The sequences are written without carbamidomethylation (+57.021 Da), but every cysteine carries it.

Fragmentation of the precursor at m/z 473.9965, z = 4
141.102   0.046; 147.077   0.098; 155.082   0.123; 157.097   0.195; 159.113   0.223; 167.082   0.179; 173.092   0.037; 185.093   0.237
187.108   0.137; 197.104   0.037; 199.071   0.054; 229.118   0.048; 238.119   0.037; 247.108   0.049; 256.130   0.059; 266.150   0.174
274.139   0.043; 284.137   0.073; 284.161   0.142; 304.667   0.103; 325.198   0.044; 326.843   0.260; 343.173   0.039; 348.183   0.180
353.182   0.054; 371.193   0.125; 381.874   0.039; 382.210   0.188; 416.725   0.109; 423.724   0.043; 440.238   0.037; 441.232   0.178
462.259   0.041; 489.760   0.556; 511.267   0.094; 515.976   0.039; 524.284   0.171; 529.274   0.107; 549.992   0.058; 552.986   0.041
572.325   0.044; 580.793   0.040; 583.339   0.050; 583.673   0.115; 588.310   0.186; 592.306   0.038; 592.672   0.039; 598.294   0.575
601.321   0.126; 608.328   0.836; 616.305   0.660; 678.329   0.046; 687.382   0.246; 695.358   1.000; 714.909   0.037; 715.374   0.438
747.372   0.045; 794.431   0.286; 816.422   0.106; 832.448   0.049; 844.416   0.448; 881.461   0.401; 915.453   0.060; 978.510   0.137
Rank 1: GREVSSVEAPSVSPARHQ (0.99)
Mods: none
Molecular formula: C78H129N27O28
Precursor error: +3.6 ppm
Cleavages seen: 13 of 17
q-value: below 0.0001
Order not shown by the fragments: G1-E3, V4-S5, P14-A15
Annotation: 147.077 (y1), 157.097 (internal PS-CO), 159.113 (internal VS-CO), 167.082 (internal PS-H2O), 185.093 (internal PS), 187.108 (internal VS), 197.104 (b2-NH3), 229.118 (internal EV), 238.119 (internal APS-H2O), 256.130 (internal APS), 266.150 (internal PSV-H2O), 274.139 (internal VSS), 284.137 (y2), 284.161 (internal PSV), 304.667 (y5++), 325.198 (internal PAR), 326.843 (y9+++), 343.173 (b3), 348.183 (y6++), 371.193 (internal PSVS), 440.238 (y3), 441.232 (y8++), 462.259 (internal PARH), 489.760 (y9++), 529.274 (b5), 580.793 (y11-H2O++), 588.310 (a6), 598.294 (b6-H2O), 608.328 (y5), 616.305 (b6), 678.329 (y6-NH3), 687.382 (a7), 695.358 (y6), 715.374 (b7), 794.431 (y7), 816.422 (a8), 844.416 (b8), 881.461 (y8), 915.453 (b9), 978.510 (y9)

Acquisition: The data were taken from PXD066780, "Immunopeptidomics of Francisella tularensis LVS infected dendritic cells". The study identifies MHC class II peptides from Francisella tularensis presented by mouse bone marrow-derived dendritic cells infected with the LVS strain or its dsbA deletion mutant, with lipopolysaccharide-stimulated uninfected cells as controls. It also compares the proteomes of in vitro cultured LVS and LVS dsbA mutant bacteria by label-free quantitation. These are peptides measured without any protease digest. MS/MS acquired on Q Exactive.